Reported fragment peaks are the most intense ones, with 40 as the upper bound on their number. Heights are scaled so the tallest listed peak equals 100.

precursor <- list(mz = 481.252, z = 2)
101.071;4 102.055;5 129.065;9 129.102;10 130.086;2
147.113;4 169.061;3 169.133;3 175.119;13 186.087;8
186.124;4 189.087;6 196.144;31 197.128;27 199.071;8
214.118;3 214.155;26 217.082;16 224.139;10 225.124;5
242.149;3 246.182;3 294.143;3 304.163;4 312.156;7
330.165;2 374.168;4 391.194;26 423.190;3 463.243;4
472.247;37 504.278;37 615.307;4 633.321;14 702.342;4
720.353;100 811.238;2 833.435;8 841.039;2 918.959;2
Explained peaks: [(101.071, "a1"), (102.055, "immonium E"), (175.119, "y1"), (189.087, "int SE-CO"), (199.071, "int SE-H2O"), (214.155, "a2"), (217.082, "int SE"), (224.139, "b2-H2O"), (225.124, "b2-NH3"), (242.149, "b2"), (304.163, "y2"), (312.156, "b3-NH3"), (330.165, "int ISE"), (374.168, "y3-NH3"), (391.194, "y3"), (472.247, "precursor-H2O^2"), (504.278, "y4"), (615.307, "y5-H2O"), (633.321, "y5"), (702.342, "y6-H2O"), (720.353, "y6"), (833.435, "y7")]
Call: QISEISER 50%; else QLSEISER 50%
The I/L forms fit the peaks equally well.
Observed mass: 960.489 Da

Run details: Peptides were produced with trypsin as the protease. MS instrument: Orbitrap Fusion Lumos.